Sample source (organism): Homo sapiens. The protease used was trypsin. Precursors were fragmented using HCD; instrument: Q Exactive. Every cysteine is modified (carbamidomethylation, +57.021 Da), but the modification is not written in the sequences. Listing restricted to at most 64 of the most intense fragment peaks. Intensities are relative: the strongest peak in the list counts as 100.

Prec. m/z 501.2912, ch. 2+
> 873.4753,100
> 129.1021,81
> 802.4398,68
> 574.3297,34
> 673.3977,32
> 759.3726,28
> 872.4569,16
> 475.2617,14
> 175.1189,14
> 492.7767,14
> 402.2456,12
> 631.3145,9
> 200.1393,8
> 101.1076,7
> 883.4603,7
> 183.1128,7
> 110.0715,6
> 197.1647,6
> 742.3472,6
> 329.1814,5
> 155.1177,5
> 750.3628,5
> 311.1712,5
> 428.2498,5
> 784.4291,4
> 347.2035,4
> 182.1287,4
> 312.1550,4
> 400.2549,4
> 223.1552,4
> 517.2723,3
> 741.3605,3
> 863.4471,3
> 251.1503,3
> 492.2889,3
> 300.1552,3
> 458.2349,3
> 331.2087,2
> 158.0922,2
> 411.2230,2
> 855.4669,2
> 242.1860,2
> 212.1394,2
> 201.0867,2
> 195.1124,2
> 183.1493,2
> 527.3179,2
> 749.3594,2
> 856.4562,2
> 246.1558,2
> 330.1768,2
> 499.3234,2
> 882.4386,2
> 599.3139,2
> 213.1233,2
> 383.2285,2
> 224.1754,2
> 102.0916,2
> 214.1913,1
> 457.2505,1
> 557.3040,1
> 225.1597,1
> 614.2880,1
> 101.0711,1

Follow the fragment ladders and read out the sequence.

The precursor has m/z 501.2912 and charge 2+, which gives a neutral mass of 1000.568 Da.

y ladder as read from the C-terminus, with water plus a proton (19.018) as the base:
y1 175.1189: +156.1011 = R
y2 246.1558: +71.0369 = A
y3 347.2035: +101.0477 = T
y4 475.2617: +128.0582 = Q
y5 574.3297: +99.0680 = V
y6 673.3977: +99.0680 = V
y7 802.4398: +129.0421 = E
y8 873.4753: +71.0355 = A
Beyond the last y ion, up to the whole peptide (MH+): 128.10 = K

b-ion ladder, read starting at the N-terminus, from a single proton (1.007):
b2 200.1393: +199.1320 = a gap (could be A + K, in either order)
b3 329.1814: +129.0421 = E
b4 428.2498: +99.0684 = V
b5 527.3179: +99.0681 = V

Sequence matched: KAEVVQTAR (theoretical mass 1000.567 Da).

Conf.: firm, 99%
Assigned peaks:
mz,ion
873.48,y8
802.44,y7
574.33,y5
673.40,y6
475.26,y4
175.12,y1
492.78,p-NH3²⁺
200.14,b2
101.11,a1
183.11,b2-NH3
329.18,b3
311.17,b3-H2O
428.25,b4
784.43,y7-H2O
347.20,y3
182.13,b2-H2O
312.16,b3-NH3
400.25,a4
492.29,p-H2O²⁺
300.16,int(AEV)
458.23,y4-NH3
158.09,y1-NH3
411.22,b4-NH3
855.47,y8-H2O
201.09,int(AE)
527.32,b5
856.46,y8-NH3
246.16,y2
330.18,y3-NH3
499.32,a5
457.25,y4-H2O
557.30,y5-NH3
101.07,imm(Q)